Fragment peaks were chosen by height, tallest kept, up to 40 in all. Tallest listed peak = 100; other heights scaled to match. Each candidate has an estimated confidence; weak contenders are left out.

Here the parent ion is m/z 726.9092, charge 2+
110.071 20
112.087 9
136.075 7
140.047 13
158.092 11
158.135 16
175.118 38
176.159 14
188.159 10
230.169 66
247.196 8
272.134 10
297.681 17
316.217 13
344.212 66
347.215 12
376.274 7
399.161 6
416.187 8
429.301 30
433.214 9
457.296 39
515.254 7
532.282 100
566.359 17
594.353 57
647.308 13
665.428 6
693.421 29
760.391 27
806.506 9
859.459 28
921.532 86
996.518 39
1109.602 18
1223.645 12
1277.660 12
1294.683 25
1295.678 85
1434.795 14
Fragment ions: 110.071 (immonium H) | 112.087 (immonium R-NH3) | 158.092 (y(1)-NH3) | 175.118 (y(1)) | 230.169 (intact tag) | 272.134 (y(2)-NH3) | 316.217 (a(1)) | 344.212 (b(1)) | 416.187 (y(4)-NH3) | 429.301 (a(2)) | 433.214 (y(4)) | 457.296 (b(2)) | 515.254 (y(5)-NH3) | 532.282 (y(5)) | 566.359 (a(3)) | 594.353 (b(3)) | 647.308 (y(6)) | 665.428 (a(4)) | 693.421 (b(4)) | 760.391 (y(7)) | 806.506 (b(5)) | 859.459 (y(8)) | 921.532 (b(6)) | 996.518 (y(9)) | 1109.602 (y(10))
Peptide: [TMT6plex]-NLHVLDVSGNR (almost certain)
Chemical formula: C59[13C]4H106N19[15N]O19
Monoisotopic mass: 1451.8048 Da
Precursor mass error: -0.6 ppm
Explained intensity: 75%
Cleavages seen: 8 of 10
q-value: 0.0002
Protein's organism: Nematostella vectensis

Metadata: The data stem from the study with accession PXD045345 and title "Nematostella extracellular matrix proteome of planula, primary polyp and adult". In terms of species, the sample is from Nematostella vectensis. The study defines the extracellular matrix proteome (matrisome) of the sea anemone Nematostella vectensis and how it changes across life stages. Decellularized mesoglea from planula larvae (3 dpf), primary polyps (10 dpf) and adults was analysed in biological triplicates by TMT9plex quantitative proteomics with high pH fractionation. Sample conditions: material: decellularized mesoglea (extracellular matrix). The protein sample was treated with trypsin for digestion. Instrument = Q Exactive.